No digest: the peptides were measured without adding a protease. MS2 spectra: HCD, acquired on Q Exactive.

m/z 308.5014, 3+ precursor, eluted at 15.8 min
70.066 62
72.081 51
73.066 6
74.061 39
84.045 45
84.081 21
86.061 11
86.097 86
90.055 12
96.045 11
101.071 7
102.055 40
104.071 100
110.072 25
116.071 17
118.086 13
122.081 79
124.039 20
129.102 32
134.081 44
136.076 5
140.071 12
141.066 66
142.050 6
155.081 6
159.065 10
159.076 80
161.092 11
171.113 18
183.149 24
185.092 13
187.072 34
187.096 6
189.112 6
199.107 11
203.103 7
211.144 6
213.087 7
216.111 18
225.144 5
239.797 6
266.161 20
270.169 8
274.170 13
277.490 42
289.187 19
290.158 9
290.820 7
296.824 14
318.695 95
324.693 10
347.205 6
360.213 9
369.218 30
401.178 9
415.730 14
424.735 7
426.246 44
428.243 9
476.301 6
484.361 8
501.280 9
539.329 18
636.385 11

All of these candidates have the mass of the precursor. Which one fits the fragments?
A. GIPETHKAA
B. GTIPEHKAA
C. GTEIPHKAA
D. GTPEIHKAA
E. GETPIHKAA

Chosen: E (GETPIHKAA).

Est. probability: 90%
Annotation:
- Imm-P, 70.066
- Imm-T, 74.061
- Imm-E-H2O, 84.045
- Imm-K-NH3, 84.081
- Imm-L/I, 86.097
- y1, 90.055
- Imm-E, 102.055
- Imm-H, 110.072
- a2, 159.076
- y2, 161.092
- b2, 187.072
- y5^2, 270.169
- y3, 289.187
- y6^2, 318.695
- y7-H2O^2, 360.213
- y7^2, 369.218
- y8-H2O^2, 424.735
- y4, 426.246
- int PIHK, 476.301
- y5, 539.329
- y6, 636.385